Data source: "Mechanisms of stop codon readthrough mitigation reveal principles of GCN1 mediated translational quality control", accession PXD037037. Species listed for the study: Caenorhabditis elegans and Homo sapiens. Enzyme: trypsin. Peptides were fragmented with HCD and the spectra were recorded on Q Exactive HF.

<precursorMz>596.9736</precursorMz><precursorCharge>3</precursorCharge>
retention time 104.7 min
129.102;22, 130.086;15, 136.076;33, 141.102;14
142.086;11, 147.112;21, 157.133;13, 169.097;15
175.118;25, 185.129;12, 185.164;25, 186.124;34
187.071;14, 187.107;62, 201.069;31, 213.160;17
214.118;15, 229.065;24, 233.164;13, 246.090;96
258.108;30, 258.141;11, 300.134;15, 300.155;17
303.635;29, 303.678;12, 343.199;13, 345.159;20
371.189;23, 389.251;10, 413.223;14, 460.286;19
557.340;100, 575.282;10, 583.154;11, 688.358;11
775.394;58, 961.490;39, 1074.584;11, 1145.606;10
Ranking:
- MNVLADALK(cm)SINNAEK [75%]
Precursor neutral mass: 1787.899 Da
Annotated peaks:
129.102;22 y1-18, 130.086;15 y1-17, 136.076;33 unknown, 141.102;14 unknown
142.086;11 unknown, 147.112;21 y1, 157.133;13 unknown, 169.097;15 unknown
175.118;25 unknown, 185.129;12 unknown, 185.164;25 unknown, 186.124;34 unknown
187.071;14 unknown, 187.107;62 unknown, 201.069;31 unknown, 213.160;17 unknown
214.118;15 unknown, 229.065;24 b2-17, 233.164;13 unknown, 246.090;96 b2
258.108;30 internal ADA, 258.141;11 y2-18, 300.134;15 unknown, 300.155;17 internal LAD
303.635;29 unknown, 303.678;12 unknown, 343.199;13 unknown, 345.159;20 b3
371.189;23 internal LADA, 389.251;10 unknown, 413.223;14 unknown, 460.286;19 unknown
557.340;100 unknown, 575.282;10 y5, 583.154;11 unknown, 688.358;11 y6
775.394;58 y7, 961.490;39 y8, 1074.584;11 y9, 1145.606;10 y10